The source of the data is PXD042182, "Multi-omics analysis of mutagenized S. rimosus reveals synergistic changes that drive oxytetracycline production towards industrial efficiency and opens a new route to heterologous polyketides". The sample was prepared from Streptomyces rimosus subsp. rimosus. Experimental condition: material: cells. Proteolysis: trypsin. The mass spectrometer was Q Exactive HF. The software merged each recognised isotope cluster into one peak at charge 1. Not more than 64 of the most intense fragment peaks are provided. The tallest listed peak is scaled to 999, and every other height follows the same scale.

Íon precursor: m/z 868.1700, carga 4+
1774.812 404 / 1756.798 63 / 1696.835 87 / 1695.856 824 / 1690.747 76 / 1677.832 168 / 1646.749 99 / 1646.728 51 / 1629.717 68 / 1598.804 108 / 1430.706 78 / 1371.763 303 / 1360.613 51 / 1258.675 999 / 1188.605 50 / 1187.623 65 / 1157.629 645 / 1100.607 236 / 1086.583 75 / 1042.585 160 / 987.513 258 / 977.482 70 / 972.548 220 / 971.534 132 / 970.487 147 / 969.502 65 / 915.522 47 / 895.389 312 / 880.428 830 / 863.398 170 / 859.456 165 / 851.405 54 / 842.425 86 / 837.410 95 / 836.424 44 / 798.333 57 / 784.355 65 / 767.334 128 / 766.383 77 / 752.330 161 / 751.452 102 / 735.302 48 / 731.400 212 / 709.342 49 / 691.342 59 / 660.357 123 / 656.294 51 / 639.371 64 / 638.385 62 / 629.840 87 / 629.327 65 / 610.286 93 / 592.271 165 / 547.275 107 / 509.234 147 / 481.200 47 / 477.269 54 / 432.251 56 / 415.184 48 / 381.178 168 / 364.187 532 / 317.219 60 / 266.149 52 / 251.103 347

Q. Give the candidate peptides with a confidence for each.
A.
1. KPPGSGNQNPPGGGDTGQQPPADQTVQQALDDAVK: 0.99

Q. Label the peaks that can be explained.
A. [(266.15, "PPA internal"), (317.22, "y3"), (381.18, "PPAD internal"), (415.18, "ALDD internal"), (432.25, "y4"), (509.23, "PPADQ internal"), (547.28, "y5"), (610.29, "PPADQT internal"), (660.36, "y6"), (731.40, "y7"), (766.38, "b8"), (842.43, "y8-NH3"), (859.46, "y8"), (863.40, "b9-NH3"), (880.43, "b9"), (969.50, "y9-H2O"), (970.49, "y9-NH3"), (977.48, "b10"), (987.51, "y9"), (1086.58, "y10"), (1187.62, "y11"), (1360.61, "b15"), (1430.71, "y13"), (1598.80, "y15"), (1629.72, "b18-NH3"), (1646.75, "b18"), (1677.83, "y16-H2O"), (1695.86, "y16"), (1756.80, "b19-H2O"), (1774.81, "b19")]

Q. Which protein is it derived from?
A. UPF0182 protein SRIMR7_13485 (SRIMR7_13485, A0ABY3YYN7), residues 860 to 894.

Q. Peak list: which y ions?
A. y3, y4, y5, y6, y7, y8, y9, y10, y11, y13, y15 and y16.